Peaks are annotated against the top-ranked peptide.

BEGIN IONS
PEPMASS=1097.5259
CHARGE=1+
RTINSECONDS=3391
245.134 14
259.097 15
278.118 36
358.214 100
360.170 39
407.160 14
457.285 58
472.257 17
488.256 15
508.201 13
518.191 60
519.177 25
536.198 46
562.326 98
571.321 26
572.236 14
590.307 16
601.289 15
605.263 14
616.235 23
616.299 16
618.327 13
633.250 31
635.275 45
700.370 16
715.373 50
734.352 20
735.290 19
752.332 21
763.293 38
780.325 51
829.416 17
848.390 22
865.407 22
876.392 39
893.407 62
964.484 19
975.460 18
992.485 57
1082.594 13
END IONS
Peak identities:
| m/z | ion |
|---|---|
| 245.134 | int PF |
| 259.097 | b2 |
| 278.118 | int YN |
| 358.214 | int PFL |
| 407.160 | int EYN |
| 457.285 | int PFLV |
| 472.257 | int NPFL |
| 508.201 | a4 |
| 518.191 | b4-H2O |
| 519.177 | b4-NH3 |
| 536.198 | b4 |
| 562.326 | y5 |
| 605.263 | a5 |
| 616.235 | b5-NH3 |
| 633.250 | b5 |
| 752.332 | a6 |
| 763.293 | b6-NH3 |
| 780.325 | b6 |
| 865.407 | a7 |
| 876.392 | b7-NH3 |
| 893.407 | b7 |
| 964.484 | a8 |
| 975.460 | b8-NH3 |
| 992.485 | b8 |
First choice: EEYNPFLVS
Estimated confidence: secure, 99%
Modifications: none
Chemical formula: C51H72N10O17
Calculated mass: 1096.5077 Da
Precursor error: +10.0 ppm
Intensity explained: 72%
Bonds covered: 6 of 8
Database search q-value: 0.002
Source protein: Epithelial sodium channel subunit gamma (SCNN1G, P51170)
Protein positions: 315-323
Neutral mass: 1096.519 Da

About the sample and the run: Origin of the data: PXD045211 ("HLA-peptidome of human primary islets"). Origin (species): Homo sapiens. The workflow contained no protease digestion step. Acquired on timsTOF SCP.